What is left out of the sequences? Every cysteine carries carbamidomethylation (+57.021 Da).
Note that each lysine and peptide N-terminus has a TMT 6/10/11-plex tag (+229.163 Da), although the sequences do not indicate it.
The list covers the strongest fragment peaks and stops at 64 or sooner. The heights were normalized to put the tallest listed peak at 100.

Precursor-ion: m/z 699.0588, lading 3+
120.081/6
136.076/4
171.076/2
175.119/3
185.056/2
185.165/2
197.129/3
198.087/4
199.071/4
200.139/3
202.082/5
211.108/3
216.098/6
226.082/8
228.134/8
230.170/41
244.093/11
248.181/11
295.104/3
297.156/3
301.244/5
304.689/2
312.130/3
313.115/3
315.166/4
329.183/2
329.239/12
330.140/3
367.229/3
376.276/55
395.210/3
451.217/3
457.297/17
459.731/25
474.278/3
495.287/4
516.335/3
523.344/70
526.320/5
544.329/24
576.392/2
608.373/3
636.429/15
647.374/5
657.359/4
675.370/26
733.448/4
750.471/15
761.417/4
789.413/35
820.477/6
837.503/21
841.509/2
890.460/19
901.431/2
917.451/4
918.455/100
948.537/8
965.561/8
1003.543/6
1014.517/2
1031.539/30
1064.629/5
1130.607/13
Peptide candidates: {"VQSMNEIVQSNLFK": "99%"}
Modified residues: only the fixed ones
Formula: C87[13C]8H157N21[15N]2O27S
Calculated monoisotopic mass: 2094.1549 Da
Mass error: -0.2 ppm
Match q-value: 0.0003
Neutral mass: 2094.155 Da
Order not shown by the fragments: none
Fragment ions: 120.081: Imm-F, 198.087: int(QS-H2O), 200.139: int(VQ-CO), 202.082: int(SN), 216.098: int(QS), 226.082: int(NE-H2O), 228.134: int(VQ), 230.170: intact tag, 244.093: int(NE), 297.156: int(VQS-H2O), 301.244: a1, 312.130: int(QSN-H2O), 315.166: int(VQS), 329.239: b1, 330.140: int(QSN), 367.229: y4-NH3 2+, 376.276: y1, 457.297: b2, 474.278: y6-H2O 2+, 516.335: a3, 523.344: y2, 526.320: b3-H2O, 544.329: b3, 636.429: y3, 647.374: a4, 657.359: b4-H2O, 675.370: b4, 733.448: y4-NH3, 750.471: y4, 761.417: a5, 789.413: b5, 820.477: y5-NH3, 837.503: y5, 890.460: a6, 901.431: b6-NH3, 918.455: b6, 948.537: y6-NH3, 965.561: y6, 1003.543: a7, 1014.517: b7-NH3, 1031.539: b7, 1064.629: y7, 1130.607: b8

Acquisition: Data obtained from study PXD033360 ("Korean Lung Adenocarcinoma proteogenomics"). Sample from Homo sapiens. The sample: material: lung tissue; clinical group: never-smoker lung adenocarcinoma without EGFR or ALK alteration; extract: tryptic peptides, high-pH reversed-phase fraction, global proteome; fraction: 18. For digestion, trypsin was used. Instrument: Q Exactive, HCD.